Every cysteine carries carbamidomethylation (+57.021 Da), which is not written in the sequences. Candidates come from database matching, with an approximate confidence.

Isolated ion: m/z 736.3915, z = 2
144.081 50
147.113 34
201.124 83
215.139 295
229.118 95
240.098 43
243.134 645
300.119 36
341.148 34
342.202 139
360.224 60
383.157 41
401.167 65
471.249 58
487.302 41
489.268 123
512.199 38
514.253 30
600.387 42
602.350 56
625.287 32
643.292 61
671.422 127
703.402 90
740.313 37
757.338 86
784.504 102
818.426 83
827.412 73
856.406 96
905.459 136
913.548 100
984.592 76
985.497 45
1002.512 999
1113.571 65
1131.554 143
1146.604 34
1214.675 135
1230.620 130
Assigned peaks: y4 (487.30), y5 +L (600.39), y6 +A (671.42), y7 +I (784.50), y8 +E (913.55), y9 +A (984.59), y11 +TE (1214.68), b9 (985.50), b2-H2O (240.10), b3-H2O (341.15)
Hits:
  EQTEAEIALAQLR - 0.99
Modifications: none; Chemical formula: C62H106N18O23; Calculated monoisotopic mass: 1470.7678 Da; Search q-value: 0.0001; Protein: Uncharacterized protein LOC113504913 (LOC113504913, A0A7E5WSE6); Taxon: Trichoplusia ni; Measured neutral mass: 1470.768 Da; Order not shown by the fragments: E1-Q2, T3-E4, A10-R13

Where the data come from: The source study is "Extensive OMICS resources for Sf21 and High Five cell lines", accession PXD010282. The study covers Spodoptera frugiperda and Trichoplusia ni. Experimental condition: strain: High Five; material: cells; extract: tryptic peptides, high pH reversed-phase prefractionated; method: MaxQuant Andromeda peak list, HCD FTMS. Digestion of the proteins employed trypsin. The peak lists were processed by MaxQuant, which moves fragments of known charge to their 1+ m/z.